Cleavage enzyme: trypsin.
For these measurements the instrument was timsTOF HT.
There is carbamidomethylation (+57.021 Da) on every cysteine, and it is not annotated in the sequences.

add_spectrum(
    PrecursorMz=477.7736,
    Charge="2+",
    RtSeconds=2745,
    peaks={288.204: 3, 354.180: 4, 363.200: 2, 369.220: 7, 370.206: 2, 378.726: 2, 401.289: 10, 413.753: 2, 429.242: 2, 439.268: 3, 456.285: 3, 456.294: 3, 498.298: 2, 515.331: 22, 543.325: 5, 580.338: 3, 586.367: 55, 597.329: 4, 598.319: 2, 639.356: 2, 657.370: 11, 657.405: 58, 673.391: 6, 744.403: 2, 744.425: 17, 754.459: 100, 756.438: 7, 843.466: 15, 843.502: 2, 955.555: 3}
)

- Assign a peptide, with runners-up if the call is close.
  EAPAANLIR [0.99]

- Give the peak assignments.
  y(2) (288.204), internal PAAN (354.180), y(7)-NH3++ (369.220), y(3) (401.289), y(4) (515.331), y(5) (586.367), y(6) (657.405), y(7) (754.459)